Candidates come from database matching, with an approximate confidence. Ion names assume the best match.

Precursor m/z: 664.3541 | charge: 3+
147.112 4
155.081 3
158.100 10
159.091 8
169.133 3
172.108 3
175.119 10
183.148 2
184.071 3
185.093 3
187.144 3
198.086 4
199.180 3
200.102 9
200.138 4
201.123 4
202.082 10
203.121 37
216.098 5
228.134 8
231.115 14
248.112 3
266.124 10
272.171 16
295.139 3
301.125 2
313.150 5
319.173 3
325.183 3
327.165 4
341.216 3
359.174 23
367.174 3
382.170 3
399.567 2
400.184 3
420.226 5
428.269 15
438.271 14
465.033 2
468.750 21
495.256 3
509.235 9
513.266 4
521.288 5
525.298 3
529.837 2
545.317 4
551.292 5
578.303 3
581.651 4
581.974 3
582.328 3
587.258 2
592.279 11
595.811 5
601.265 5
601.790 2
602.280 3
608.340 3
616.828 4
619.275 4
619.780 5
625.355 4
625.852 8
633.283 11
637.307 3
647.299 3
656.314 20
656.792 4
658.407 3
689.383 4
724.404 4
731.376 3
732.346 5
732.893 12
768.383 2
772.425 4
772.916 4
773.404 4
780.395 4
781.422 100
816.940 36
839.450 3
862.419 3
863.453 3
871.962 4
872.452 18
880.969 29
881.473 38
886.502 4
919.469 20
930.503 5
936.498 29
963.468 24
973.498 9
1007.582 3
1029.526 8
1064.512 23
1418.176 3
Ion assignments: {"175.119": "y1", "272.171": "y2", "428.269": "y3", "839.450": "y7", "420.226": "y7²⁺", "936.498": "y8", "468.750": "y8²⁺", "525.298": "y9²⁺", "625.355": "y11²⁺", "689.383": "y12²⁺", "732.893": "y13²⁺", "781.422": "y14²⁺", "816.940": "y15²⁺", "880.969": "y16²⁺", "930.503": "y17²⁺", "231.115": "b2", "359.174": "b3", "919.469": "y8-NH3", "772.425": "y14-H2O²⁺", "772.916": "y14-NH3²⁺", "871.962": "y16-H2O²⁺", "872.452": "y16-NH3²⁺", "203.121": "a2", "172.108": "internal QA-CO", "185.093": "internal PS", "198.086": "internal SQ-H2O", "200.102": "internal QA", "200.138": "internal VQ-CO", "201.123": "internal SL", "216.098": "internal SQ", "228.134": "internal VQ", "295.139": "internal PSQ-H2O", "313.150": "internal PSQ", "400.184": "internal PSQS", "509.235": "internal PPAQD", "513.266": "internal PSQSL", "881.473": "y16²⁺ M+1"}
Suggested sequence: MVQAPSQSLLPPAQDRPR, probability 0.99
Elemental formula: C85H143N27O26S
Theoretical neutral mass: 1990.0418 Da
Error: -0.7 ppm
Backbone bonds with an ion: 13 of 17

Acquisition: Derived from Rattus norvegicus. Proteins were proteolysed with trypsin. Acquisition: HCD on Q Exactive.